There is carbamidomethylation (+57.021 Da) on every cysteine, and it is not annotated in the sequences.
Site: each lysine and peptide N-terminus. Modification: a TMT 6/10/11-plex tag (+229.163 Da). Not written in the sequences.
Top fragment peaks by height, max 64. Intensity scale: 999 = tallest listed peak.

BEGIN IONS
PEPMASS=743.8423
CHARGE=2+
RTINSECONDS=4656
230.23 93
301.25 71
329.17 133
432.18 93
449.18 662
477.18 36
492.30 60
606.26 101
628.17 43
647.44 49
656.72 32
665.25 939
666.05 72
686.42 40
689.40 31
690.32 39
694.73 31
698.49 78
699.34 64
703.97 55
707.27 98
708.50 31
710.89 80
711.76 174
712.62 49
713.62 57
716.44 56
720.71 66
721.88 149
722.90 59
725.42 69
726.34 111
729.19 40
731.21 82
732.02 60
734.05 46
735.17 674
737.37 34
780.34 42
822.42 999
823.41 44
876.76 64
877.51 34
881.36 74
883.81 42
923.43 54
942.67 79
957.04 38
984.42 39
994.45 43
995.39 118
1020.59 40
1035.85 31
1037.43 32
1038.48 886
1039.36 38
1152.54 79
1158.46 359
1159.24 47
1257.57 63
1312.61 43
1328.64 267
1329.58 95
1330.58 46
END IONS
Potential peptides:
* VYNTDTDNCR: 99%
Calculated mass: 1485.6721 Da
Precursor mass error: -1.4 ppm
Explained intensity: 69%
Source protein: Golgi reassembly-stacking protein 2 (Gorasp2, Q9R064)
Location: 165-174
Termini: one end was not made by the enzyme
Stretches of unproven order: none
Labelled peaks:
301.25: a1
329.17: b1
432.18: y3-NH3 or y7-H2O²⁺
449.18: y3
492.30: b2
606.26: b3
665.25: y5
666.05: y5 iso1
689.40: b4-H2O
690.32: b4-NH3
707.27: b4
735.17: precursor-H2O²⁺
780.34: y6
822.42: b5
823.41: b5 iso1
881.36: y7
923.43: b6
995.39: y8
1020.59: b7-H2O
1038.48: b7
1039.36: b7 iso1
1152.54: b8
1158.46: y9
1312.61: b9

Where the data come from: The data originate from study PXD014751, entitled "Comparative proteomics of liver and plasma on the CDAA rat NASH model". The sample comes from Rattus norvegicus. Conditions of this sample: strain: Han Wistar (RjHan:WI); time: 12 weeks on diet; diet: CDAA and CSAA animals mixed in one TMT plex. Digestion enzyme: trypsin. Acquired on Orbitrap Fusion Lumos with CID. Fragment tolerance: 0.5 m/z.